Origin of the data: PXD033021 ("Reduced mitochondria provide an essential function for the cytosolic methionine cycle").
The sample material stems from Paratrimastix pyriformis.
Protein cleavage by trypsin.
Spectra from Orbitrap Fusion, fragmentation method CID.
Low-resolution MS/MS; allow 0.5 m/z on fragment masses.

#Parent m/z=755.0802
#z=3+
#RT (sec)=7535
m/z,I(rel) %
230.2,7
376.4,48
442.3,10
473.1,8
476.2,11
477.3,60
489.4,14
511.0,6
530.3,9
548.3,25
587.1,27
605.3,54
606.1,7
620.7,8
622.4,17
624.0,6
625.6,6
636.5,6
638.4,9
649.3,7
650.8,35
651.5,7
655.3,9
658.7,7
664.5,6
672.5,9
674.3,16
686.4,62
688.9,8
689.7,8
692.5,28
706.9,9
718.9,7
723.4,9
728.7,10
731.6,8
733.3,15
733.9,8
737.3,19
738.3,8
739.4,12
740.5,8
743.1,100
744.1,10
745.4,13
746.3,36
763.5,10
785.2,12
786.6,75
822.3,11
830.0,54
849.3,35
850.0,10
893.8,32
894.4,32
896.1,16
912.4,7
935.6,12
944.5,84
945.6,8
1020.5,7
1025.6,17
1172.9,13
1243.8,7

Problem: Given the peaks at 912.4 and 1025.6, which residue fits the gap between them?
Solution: The match is leucine or isoleucine (L/I): gap 113.2, residue mass 113.1.

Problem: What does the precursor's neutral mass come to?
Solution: 2262.219 Da, found by subtracting 1.00728 from the m/z and multiplying the difference by 3.

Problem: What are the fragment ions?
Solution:
m/z 944.5: b17^2+
m/z 786.6: b13^2+
m/z 686.4: b11^2+
m/z 477.3: y2
m/z 830.0: b14^2+
m/z 605.3: y4
m/z 376.4: y1
m/z 650.8: b10^2+
m/z 893.8: b16^2+
m/z 692.5: y5
m/z 548.3: y3
m/z 1025.6: b7
m/z 622.4: b9^2+
m/z 674.3: y5-H2O
m/z 745.4: y6-H2O
m/z 935.6: b17-H2O^2+
m/z 442.3: b2
m/z 763.5: y6
m/z 530.3: y3-H2O
m/z 733.9: y13^2+
m/z 1020.5: y9
m/z 912.4: b6
m/z 1243.8: b9
m/z 606.1: y4 isotope
m/z 511.0: y9^2+

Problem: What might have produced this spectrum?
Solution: (tmt)-IVPEEDIFAGAEASGATK(tmt)
Conf.: 0.99

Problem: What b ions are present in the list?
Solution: b2, b6, b7, b9, b10, b11, b13, b14, b16 and b17.